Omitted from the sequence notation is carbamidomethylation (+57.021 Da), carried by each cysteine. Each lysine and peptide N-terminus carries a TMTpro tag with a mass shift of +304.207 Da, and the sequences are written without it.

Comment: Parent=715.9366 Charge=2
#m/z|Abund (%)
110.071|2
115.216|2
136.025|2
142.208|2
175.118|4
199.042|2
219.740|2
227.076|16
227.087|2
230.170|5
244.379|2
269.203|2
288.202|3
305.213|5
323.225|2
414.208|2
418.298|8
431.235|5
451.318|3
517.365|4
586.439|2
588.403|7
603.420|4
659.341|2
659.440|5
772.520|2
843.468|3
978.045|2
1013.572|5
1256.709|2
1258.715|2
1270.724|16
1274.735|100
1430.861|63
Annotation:
mz,ion
175.118,y1+ +R
431.235,y4+ +QAG
659.341,y6+ +VE
843.468,y8+ +AL
1013.572,y10+ +VA
418.298,b1+ +L
517.365,b2+ +V
588.403,b3+ +A
659.440,b4+ +A
772.520,b5+ +L
414.208,y4-NH3+
1430.861,precursor+
305.213,cleaved tag
Candidate sequences:
1. LVAALVEQAGR, very high
Modified residues: only the fixed ones; Elemental formula: C57[13C]7H112N16[15N]2O18; Calculated monoisotopic mass: 1429.8578 Da; Error: +0.6 ppm; Matched intensity: 40%; Bonds covered: 7 of 10; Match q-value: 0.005; Measured neutral mass: 1429.859 Da

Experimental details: Digestion was done with trypsin. The peptides were measured on Orbitrap Exploris 480. Fragment m/z values are singly charged equivalents where a charge could be assigned, and as recorded otherwise.